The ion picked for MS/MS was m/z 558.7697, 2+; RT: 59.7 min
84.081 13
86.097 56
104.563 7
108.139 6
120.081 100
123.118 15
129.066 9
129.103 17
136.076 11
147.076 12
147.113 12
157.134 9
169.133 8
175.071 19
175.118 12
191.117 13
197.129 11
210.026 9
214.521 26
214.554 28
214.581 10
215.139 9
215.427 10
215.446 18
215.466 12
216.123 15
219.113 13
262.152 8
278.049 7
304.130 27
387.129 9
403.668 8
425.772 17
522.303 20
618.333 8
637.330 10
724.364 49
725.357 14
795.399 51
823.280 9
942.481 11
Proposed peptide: SSFASDFLSR
Confidence: confident, 99%
Formula: C49H73N13O17
Matched intensity: 54%
Residues the ladder does not order: F7-L8
Fragment assignments: y(1) at 175.118 | y(2) at 262.152 | y(4) at 522.303 | y(5) at 637.330 | y(6) at 724.364 | y(7) at 795.399 | b(2) at 175.071 | b(3)-H2O at 304.130 | a(2) at 147.076 | FA-CO internal at 191.117 | FA internal at 219.113 | imm L/I at 86.097 | imm F at 120.081

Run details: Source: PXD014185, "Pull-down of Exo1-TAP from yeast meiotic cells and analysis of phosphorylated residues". The sample originates from Saccharomyces cerevisiae. Recorded for this sample: strain: VBD2070; material: meiotic cells; genotype: ndt80 deletion, Exo1-TAP, inducible CDC5; treatment: CDC5 induction; time: 8 h 15 min in meiosis (1 h 15 min after CDC5 induction); medium: sporulation medium; extract: Exo1-TAP pull-down, excised gel band. Enzyme used for proteolysis: trypsin. Mass spectrometer Q Exactive HF-X, fragmentation HCD.